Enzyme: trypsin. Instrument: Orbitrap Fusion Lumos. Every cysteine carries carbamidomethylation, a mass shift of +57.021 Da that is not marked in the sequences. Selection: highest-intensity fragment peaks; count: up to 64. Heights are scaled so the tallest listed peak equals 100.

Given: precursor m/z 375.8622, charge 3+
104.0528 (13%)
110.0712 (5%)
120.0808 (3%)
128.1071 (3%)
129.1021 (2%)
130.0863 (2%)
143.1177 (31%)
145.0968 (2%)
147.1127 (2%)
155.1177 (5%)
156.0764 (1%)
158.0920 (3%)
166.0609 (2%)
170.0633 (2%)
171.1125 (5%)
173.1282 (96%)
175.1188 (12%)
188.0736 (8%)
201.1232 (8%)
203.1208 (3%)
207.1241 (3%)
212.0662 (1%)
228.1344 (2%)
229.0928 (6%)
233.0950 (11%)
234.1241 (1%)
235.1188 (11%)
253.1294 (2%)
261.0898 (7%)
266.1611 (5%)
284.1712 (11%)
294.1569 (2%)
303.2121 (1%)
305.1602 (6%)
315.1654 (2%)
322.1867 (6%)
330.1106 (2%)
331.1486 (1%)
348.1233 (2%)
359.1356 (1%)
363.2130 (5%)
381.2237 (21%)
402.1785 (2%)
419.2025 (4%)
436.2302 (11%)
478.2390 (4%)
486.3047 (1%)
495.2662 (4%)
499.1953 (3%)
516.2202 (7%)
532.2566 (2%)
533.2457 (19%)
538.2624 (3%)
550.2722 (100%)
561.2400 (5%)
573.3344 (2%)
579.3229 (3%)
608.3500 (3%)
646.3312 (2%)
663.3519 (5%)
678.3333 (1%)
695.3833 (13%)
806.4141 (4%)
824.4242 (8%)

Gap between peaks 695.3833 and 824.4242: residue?
The separation is 129.0409, consistent with glutamate (E) at residue mass 129.0426.

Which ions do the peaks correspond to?
147.1127 (y1 +K) | 284.1712 (y2 +H) | 381.2237 (y3 +P) | 495.2662 (y4 +N) | 608.3500 (y5 +I) | 695.3833 (y6 +S) | 824.4242 (y7 +E) | 478.2390 (y8++ +M) | 171.1125 (b2 +AV) | 129.1021 (y1-H2O) | 130.0863 (y1-NH3) | 266.1611 (y2-H2O) | 363.2130 (y3-H2O) | 806.4141 (y7-H2O) | 143.1177 (a2) | 315.1654 (int SIN) | 330.1106 (int MES-H2O) | 348.1233 (int MES) | 104.0528 (immonium M) | 110.0712 (immonium H)

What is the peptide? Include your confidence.
1) AVMESINPHK | 99%